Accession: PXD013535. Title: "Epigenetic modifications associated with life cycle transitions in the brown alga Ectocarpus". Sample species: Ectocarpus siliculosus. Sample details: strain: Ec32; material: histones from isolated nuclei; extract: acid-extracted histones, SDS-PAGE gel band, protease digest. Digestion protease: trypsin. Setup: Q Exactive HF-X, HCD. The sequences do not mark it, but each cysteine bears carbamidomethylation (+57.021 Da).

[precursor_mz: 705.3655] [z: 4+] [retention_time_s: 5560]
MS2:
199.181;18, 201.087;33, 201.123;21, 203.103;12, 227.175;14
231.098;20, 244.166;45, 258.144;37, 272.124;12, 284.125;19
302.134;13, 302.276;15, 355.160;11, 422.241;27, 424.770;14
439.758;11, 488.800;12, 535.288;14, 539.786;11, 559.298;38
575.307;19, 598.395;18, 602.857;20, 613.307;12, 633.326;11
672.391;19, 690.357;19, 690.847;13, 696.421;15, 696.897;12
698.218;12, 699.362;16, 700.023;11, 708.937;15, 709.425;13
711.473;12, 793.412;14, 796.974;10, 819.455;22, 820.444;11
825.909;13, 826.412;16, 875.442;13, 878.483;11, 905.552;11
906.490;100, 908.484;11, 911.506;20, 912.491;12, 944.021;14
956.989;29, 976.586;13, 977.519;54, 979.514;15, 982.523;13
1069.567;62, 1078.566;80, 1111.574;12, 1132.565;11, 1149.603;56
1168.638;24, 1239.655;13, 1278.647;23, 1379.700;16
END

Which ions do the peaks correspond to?
y3 +FQK	422.241
y4 +H	559.298
y5 +L	672.391
y6 +F	819.455
y8 +AS	977.519
y9 +T	1078.566
y9^2	539.786
y10 +A	1149.603
y10^2	575.307
y11 +E	1278.647
y12 +T	1379.700
y12^2	690.357
y15^2 +AEA	825.909
y16^2 +V	875.442
b3 +TGV	258.144
b8	793.412
b10 +LY	1069.567
b10^2	535.288
b11 +V	1168.638
b12 +A	1239.655
b19^2	956.989
y10-17	1132.565
b16-18^2	826.412
internal AE	201.087
internal TE-28	203.103
internal TE	231.098
internal AEA	272.124
internal EAT-18	284.125
internal EAT	302.134

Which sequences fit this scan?
TGVLDLHGLYVAEATEATASFLHFQK
Est. probability: 0.99

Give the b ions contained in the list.
b3, b8, b10, b11, b12 and b19.

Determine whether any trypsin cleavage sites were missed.
It has none.

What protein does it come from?
Smr domain-containing protein (Esi_0059_0013, D8LQ36), residues 202 to 227.